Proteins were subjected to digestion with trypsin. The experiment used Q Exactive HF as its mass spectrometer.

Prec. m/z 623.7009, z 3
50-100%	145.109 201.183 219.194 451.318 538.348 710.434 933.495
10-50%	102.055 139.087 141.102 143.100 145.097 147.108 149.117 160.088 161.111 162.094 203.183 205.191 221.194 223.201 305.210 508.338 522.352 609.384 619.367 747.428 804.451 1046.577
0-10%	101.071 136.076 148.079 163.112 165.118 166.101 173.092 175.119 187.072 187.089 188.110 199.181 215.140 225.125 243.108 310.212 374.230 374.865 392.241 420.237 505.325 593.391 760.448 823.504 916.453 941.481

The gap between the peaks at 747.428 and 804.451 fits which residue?
Observed 57.023, residue mass 57.021, matched to glycine (G).

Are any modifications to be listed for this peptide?
Yes, the peptide is modified: an iTRAQ 8-plex tag on the N-terminus and an iTRAQ 8-plex tag on K12.

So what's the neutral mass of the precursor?
Mass (neutral) 1868.081 Da, computed as (m/z − 1.00728) × 3.

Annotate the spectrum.
y1+ +K(itraq8) = 451.318 | y2+ +S = 538.348 | y3+ +A = 609.384 | y4+ +T = 710.434 | b1+ +(itraq8)-S = 392.241 | b2+ +L = 505.325 | b3+ +N = 619.367 | b4+ +Q = 747.428 | b5+ +G = 804.451 | b6+ +E = 933.495 | b7+ +L = 1046.577 | b6-NH3+ = 916.453 | imm Q = 101.071 | imm E = 102.055 | tag ion = 305.210

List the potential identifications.
(itraq8)-SLNQGELITASK(itraq8)
Estimated probability: 99%
Not ruled out: n/a

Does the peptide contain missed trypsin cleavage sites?
None.